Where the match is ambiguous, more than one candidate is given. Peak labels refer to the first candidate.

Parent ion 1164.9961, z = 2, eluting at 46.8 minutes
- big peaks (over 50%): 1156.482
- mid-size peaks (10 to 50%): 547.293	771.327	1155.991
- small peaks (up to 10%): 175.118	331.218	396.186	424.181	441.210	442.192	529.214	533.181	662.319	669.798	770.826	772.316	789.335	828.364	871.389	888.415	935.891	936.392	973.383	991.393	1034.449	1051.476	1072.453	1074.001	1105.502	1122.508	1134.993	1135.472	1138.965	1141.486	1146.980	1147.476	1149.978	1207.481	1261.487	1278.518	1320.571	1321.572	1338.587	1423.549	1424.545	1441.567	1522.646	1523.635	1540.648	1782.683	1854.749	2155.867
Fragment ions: 175.118 = y1 +R | 331.218 = y2 +R | 547.293 = y4 +SE | 662.319 = y5 +D | 888.415 = y7 +PE | 1051.476 = y8 +Y | 1122.508 = y9 +A | 1338.587 = y11 +SE | 669.798 = y11^2 | 1540.648 = y13 +SD | 770.826 = y13^2 | 935.891 = y16^2 +SQD | 1072.453 = y19^2 +SSV | 789.335 = b8 | 991.393 = b10 +SD | 1441.567 = b14 | 1782.683 = b17 +PED | 871.389 = y7-NH3 | 1034.449 = y8-NH3 | 1320.571 = y11-H2O | 1321.572 = y11-NH3 | 1522.646 = y13-H2O | 441.210 = b5-H2O | 442.192 = b5-NH3 | 771.327 = b8-H2O | 973.383 = b10-H2O | 1261.487 = b13-NH3 | 1423.549 = b14-H2O | 1424.545 = b14-NH3 | 1155.991 = p-H2O^2 | 1156.482 = p-NH3^2 | 936.392 = y16^2 iso1
Top candidate: QGSSVSQDSDSEAYPEDSERR
Assignment confidence: secure
Also possible: none close
Modified residues: none
Formula: C91H141N29O43
Monoisotopic mass: 2327.9738 Da
Error: +1.6 ppm
Intensity explained: 87%
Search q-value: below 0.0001
Protein match: Filaggrin (FLG, P20930)
Measured neutral mass: 2327.978 Da

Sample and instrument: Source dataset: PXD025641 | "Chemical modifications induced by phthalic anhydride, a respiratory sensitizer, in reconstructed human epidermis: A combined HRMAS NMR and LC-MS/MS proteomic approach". Taxon: Homo sapiens. Sample details: material: reconstructed human epidermis. The proteins were cleaved with trypsin. Acquisition was done on Q Exactive HF.